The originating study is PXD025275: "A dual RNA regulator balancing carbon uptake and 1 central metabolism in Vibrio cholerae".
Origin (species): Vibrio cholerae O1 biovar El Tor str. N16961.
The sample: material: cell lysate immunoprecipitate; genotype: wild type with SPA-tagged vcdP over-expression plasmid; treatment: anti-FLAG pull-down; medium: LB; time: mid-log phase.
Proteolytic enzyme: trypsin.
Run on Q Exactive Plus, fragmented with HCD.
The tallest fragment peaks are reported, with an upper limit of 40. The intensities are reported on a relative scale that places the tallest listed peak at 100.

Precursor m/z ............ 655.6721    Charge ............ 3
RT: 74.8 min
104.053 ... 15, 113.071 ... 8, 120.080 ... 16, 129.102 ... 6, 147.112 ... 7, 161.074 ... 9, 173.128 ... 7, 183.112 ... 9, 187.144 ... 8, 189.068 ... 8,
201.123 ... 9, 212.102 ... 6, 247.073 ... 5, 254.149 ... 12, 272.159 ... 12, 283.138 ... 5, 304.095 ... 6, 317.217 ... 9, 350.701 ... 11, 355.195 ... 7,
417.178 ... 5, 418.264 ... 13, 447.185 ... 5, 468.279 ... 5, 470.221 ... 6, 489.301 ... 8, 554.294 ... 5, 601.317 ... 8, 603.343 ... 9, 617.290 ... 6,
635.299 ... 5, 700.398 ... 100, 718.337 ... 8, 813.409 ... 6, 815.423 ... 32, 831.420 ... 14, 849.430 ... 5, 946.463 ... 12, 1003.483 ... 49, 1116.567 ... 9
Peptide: ISALTDFTLGMDPNATGLK [0.99]
Modifications: none | Molecular formula: C86H141N21O29S | Calculated mass: 1963.9925 Da | Precursor error: +1.0 ppm | Backbone bonds with an ion: 13 of 18 | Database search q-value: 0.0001 | Order taken from the database: I1-S2, L4-D6, F7-T8, G17-L18
Assigned peaks:
147.112  y1
317.217  y3
418.264  y4
489.301  y5
603.343  y6
700.398  y7
350.701  y7++
815.423  y8
946.463  y9
1003.483  y10
1116.567  y11
201.123  b2
272.159  b3
601.317  b6
849.430  b8
129.102  y1-H2O
183.112  b2-H2O
254.149  b3-H2O
468.279  b5-H2O
831.420  b8-H2O
173.128  a2
161.074  internal-GM-CO
189.068  internal-GM
212.102  internal-PN
247.073  internal-MD
283.138  internal-PNA
304.095  internal-GMD
417.178  internal-LGMD
554.294  internal-PNATGL
104.053  imm(M)
120.080  imm(F)